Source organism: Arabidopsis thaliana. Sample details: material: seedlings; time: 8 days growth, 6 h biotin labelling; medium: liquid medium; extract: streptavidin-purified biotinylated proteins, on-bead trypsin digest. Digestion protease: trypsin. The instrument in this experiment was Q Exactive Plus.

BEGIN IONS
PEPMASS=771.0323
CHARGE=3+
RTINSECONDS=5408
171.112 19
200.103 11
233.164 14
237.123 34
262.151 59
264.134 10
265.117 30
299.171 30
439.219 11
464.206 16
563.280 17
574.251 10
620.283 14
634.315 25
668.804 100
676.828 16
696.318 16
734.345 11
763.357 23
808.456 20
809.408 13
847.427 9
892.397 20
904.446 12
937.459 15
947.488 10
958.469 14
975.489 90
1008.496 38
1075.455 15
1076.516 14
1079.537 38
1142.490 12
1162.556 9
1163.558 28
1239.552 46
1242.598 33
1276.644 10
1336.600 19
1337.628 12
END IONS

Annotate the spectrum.
262.15: y2
464.21: y4
563.28: y5
634.32: y6
763.36: y7
892.40: y8
1142.49: y10
1239.55: y11
620.28: y11^2
1336.60: y12
668.80: y12^2
734.35: b6
847.43: b7
904.45: b8
975.49: b9
958.47: b9-NH3
947.49: a9
574.25: internal-PPSYE

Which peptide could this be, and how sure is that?
KFSEQNIGAPPSYEEAVSDSR
Confidence: 0.99
Likely co-fragmented peptide: VAQYAAQLEQYEK, 2+, precursor 770.89. Ions: b2 171.11, b3 299.17, y3 439.22, y5 696.32, y6 809.41, y7 937.46, y8 1008.50, y9 1079.54, y10 1242.60